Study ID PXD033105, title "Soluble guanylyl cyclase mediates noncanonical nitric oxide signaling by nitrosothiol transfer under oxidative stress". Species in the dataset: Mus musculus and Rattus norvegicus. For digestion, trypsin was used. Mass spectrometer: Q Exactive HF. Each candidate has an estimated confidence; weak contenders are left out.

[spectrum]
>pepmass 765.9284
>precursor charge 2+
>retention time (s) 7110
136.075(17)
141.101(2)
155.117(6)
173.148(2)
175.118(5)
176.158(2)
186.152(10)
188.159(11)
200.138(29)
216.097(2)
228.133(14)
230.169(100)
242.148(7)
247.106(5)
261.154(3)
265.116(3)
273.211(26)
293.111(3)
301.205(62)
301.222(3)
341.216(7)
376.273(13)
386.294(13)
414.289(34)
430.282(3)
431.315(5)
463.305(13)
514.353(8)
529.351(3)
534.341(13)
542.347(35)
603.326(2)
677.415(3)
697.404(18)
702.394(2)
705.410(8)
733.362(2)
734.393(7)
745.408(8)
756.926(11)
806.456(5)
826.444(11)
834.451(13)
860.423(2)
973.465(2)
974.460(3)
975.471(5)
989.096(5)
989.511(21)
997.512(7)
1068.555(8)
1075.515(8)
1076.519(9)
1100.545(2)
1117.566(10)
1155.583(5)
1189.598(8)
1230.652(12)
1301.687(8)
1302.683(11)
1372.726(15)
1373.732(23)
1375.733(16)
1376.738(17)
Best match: [TMT6plex]-ALQYEYASK[TMT6plex]
Probability correct: 99%
Calculated mass: 1529.8495 Da; Share of listed intensity explained: 64%; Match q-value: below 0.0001; Precursor neutral mass: 1529.842 Da; Order taken from the database: none
Assignments: 136.075 Y immonium | 230.169 whole tag | 242.148 LQ internal | 265.116 YE-CO internal | 273.211 a1+ | 293.111 YE internal | 301.205 b1+ | 376.273 y1+ | 386.294 a2+ | 414.289 b2+ | 463.305 y2+ | 514.353 a3+ | 534.341 y3+ | 542.347 b3+ | 677.415 a4+ | 697.404 y4+ | 705.410 b4+ | 756.926 p-H2O++ | 806.456 a5+ | 826.444 y5+ | 834.451 b5+ | 989.511 y6+ | 997.512 b6+ | 1068.555 b7+ | 1100.545 y7-NH3+ | 1117.566 y7+ | 1155.583 b8+ | 1230.652 y8+